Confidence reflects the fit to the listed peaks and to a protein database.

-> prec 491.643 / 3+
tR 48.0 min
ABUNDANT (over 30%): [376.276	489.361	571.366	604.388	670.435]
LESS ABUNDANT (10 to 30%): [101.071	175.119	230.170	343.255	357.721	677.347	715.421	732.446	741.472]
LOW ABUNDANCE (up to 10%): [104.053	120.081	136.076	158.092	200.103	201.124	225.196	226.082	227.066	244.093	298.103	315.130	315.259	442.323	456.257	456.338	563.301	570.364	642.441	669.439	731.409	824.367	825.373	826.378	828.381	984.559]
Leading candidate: [+229.1629]-ILDVAQDLK[+229.1629]
Chance of being right: 99%
Runners-up: -
Modifications: a TMT 6/10/11-plex tag on the N-terminus and a TMT 6/10/11-plex tag on K9 | Chemical formula: C61[13C]8H119N13[15N]2O19 | Calculated mass: 1471.9016 Da | Bonds covered: 8 of 8 | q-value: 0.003 | Neutral mass: 1471.907 Da
Fragment ions: b3 571.366; y1 376.276; b4 670.435; y3 604.388; y2 489.361; b5 741.472; whole tag 230.170; immonium Q 101.071; y4-NH3 715.421; y4 732.446; y4-H2O^2 357.721; b1 343.255; internal AQ 200.103; internal QD 244.093; b2 456.338; b7 984.559; a4 642.441; internal AQD 315.130; a1 315.259

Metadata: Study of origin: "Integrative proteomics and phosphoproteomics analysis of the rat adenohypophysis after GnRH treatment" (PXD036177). Biological source: Rattus norvegicus. Experimental condition: material: adenohypophysis; multiplexed conditions: negative control and GnRH (gonadorelin) treated. For digestion, trypsin was used. For these measurements the instrument was Q Exactive HF and fragmentation was done by HCD.